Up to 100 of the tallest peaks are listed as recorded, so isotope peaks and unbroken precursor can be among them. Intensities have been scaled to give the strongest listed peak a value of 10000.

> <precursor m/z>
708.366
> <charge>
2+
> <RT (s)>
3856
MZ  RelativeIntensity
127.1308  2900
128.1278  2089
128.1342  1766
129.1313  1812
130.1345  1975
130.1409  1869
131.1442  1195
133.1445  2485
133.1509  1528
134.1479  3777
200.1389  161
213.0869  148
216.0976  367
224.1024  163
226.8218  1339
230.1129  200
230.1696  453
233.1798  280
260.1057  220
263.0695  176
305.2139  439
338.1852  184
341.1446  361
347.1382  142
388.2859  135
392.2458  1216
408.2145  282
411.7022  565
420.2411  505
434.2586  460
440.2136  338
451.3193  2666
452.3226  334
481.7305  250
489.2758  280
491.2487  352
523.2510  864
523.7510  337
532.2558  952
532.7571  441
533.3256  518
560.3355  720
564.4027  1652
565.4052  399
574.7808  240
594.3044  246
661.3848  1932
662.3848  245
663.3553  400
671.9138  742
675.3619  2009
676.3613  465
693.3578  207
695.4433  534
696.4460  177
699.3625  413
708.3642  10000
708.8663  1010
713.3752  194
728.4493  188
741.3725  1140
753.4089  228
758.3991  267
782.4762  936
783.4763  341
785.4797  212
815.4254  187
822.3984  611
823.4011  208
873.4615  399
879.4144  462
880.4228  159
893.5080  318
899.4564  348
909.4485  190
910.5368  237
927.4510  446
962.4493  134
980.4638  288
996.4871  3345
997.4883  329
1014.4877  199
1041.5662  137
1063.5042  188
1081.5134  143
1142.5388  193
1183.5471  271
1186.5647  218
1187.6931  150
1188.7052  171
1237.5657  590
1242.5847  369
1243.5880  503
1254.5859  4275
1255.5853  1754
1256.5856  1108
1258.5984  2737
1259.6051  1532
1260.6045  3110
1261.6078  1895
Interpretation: [TMTpro]-DSSFWSQVR
Conf.: 99%
Matched intensity: 50%
Backbone bonds with an ion: 7 of 8
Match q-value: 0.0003
Protein's organism: Bdellovibrio bacteriovorus
Measured neutral mass: 1414.717 Da
Residues the ladder does not order: V8-R9
Ions assigned: 127.1308 is reporter ion, 128.1278 is reporter ion, 128.1342 is reporter ion, 129.1313 is reporter ion, 130.1345 is reporter ion, 130.1409 is reporter ion, 131.1442 is reporter ion, 133.1445 is reporter ion, 133.1509 is reporter ion, 134.1479 is reporter ion, 305.2139 is whole tag, 338.1852 is y5(2+), 392.2458 is a1, 420.2411 is b1, 489.2758 is y4, 594.3044 is b3, 675.3619 is y5, 676.3613 is y5 M+1, 699.3625 is precursor-H2O(2+), 708.3642 is precursor(2+), 708.8663 is precursor(2+) M+1, 713.3752 is a4, 741.3725 is b4, 899.4564 is a5, 909.4485 is y7, 927.4510 is b5, 996.4871 is y8, 997.4883 is y8 M+1, 1014.4877 is b6, 1142.5388 is b7
Probable co-eluting peptide: [TMTpro]-SPADM[Oxidation]GTTMQSMLK[TMTpro], charge 3, m/z 708.03; its peaks: 451.3193 is y1, 560.3355 is b3, 564.4027 is y2, 695.4433 is y3, 782.4762 is y4, 822.3984 is b5, 879.4144 is b6, 910.5368 is y5, 980.4638 is b7, 1081.5134 is b8

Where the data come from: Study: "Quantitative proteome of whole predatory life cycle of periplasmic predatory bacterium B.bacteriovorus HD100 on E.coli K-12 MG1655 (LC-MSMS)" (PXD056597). The sample was prepared from Bdellovibrio bacteriovorus HD100. Conditions of this sample: strain: HD100 and K-12 MG1655; material: cell pellet; genotype: wild type; medium: Ca/HEPES buffer. The digesting enzyme was trypsin. Acquired on Orbitrap Fusion Lumos.